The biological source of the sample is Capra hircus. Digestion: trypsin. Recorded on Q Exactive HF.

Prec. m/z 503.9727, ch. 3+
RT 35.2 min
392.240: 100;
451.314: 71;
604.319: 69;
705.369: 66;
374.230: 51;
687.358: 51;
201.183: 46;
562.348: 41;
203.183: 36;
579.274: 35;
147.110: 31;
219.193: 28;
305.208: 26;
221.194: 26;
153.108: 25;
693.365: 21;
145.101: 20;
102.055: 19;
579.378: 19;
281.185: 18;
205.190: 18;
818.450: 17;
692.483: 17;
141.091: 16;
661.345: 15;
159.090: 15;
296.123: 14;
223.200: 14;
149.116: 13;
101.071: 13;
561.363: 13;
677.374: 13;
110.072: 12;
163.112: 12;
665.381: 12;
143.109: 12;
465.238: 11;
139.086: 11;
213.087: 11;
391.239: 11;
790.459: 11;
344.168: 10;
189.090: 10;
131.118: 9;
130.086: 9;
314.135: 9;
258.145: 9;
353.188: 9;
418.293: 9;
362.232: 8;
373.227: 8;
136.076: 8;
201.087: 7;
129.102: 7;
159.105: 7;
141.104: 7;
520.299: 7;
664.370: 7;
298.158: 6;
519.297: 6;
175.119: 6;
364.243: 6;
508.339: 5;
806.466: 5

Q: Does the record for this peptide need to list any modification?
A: Yes, an iTRAQ 8-plex tag on the N-terminus and an iTRAQ 8-plex tag on K8.

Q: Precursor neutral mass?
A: Subtract 1.00728 from the m/z and multiply the result by 3: 1508.896 Da.

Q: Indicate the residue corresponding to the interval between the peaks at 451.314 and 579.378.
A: Gap: 128.064 | Match: glutamine (Q) | Residue mass: 128.059

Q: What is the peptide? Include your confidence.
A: [iTRAQ8plex]-SPDTILQK[iTRAQ8plex] - very strong

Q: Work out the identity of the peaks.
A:
ion	m/z
y1	451.314
y2	579.378
b1	392.240
b3	604.319
b4	705.369
b5	818.450
y2-H2O	561.363
y2-NH3	562.348
b4-H2O	687.358
a1	364.243
a4	677.374
a5	790.459
immonium Q	101.071
whole tag	305.208